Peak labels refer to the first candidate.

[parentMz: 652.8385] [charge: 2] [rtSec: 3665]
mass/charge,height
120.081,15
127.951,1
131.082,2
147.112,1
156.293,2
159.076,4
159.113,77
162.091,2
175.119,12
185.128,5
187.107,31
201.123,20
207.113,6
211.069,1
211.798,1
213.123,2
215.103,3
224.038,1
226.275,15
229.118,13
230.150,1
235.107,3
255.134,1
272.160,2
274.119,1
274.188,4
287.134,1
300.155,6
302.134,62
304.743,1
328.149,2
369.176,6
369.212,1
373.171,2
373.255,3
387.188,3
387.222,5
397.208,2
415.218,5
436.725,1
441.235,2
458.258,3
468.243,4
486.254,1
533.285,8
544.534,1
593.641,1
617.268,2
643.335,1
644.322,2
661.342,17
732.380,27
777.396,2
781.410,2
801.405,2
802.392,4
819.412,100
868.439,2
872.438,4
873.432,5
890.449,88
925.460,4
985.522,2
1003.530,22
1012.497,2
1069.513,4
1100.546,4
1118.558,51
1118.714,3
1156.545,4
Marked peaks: y1 +R 175.119, y2 +V 274.188, y3 +V 373.255, y4 +C(cam) 533.285, y5 +Q 661.342, y6 +A 732.380, y7 +S 819.412, y8 +A 890.449, y9 +L 1003.530, y10 +D 1118.558, b2 +SV 187.107, b3 +D 302.134, b4 +L 415.218, b5 +A 486.254, b7 +SA 644.322, y7-H2O 801.405, y7-NH3 802.392, y8-H2O 872.438, y8-H2O²⁺ 436.725, y9-H2O 985.522, y10-H2O 1100.546, b4-H2O 397.208, b5-H2O 468.243, a2 159.113, a4 387.222, a5 458.258, int AS-CO 131.082, int AS 159.076, int LA 185.128, int DL-CO 201.123, int VD 215.103, int DL 229.118, int LAS 272.160, int SAQ 287.134, int DLA 300.155, int DLAS 387.188
Best candidate: SVDLASAQC(cam)VVR
Probability correct: 0.90
Close rivals: none in contention
PTMs: carbamidomethylation on C9; Elemental formula: C53H93N17O19S; Precursor mass error: +5.4 ppm; Intensity explained: 85%; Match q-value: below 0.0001; Neutral mass: 1303.662 Da

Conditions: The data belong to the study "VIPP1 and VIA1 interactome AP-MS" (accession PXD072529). The study's record names Synechocystis sp. PCC 6803 and Chlamydomonas reinhardtii. The sample: extract: co-immunoprecipitation eluate, in-gel trypsin digest. enzyme=trypsin. Fragment ions were generated by HCD.